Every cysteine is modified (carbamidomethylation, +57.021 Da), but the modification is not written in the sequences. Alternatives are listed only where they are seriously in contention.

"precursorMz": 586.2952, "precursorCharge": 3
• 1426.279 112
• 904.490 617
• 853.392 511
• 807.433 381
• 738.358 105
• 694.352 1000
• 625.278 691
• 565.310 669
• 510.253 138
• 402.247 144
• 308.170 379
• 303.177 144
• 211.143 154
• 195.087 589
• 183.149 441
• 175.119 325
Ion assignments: 175.119 = y1 +R | 303.177 = y2 +Q | 402.247 = y3 +V | 565.310 = y4 +Y | 694.352 = y5 +E | 807.433 = y6 +L | 904.490 = y7 +P | 195.087 = b2 +GH | 308.170 = b3 +L | 510.253 = b5 +MA | 625.278 = b6 +D | 738.358 = b7 +I | 853.392 = b8 +D | 183.149 = internal PL-28 | 211.143 = internal PL
Call: GHLMADIDPLEYVQR (almost certain, 99%)
Elemental formula: C77H121N21O24S | Calculated mass: 1755.8614 Da | Error: +1.3 ppm | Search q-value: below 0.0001 | Observed mass: 1755.864 Da

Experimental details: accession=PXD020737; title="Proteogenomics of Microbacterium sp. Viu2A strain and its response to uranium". This one is from Microbacterium sp. Sample conditions: strain: Viu2A. Digestion protease: trypsin. MS used: Q Exactive HF.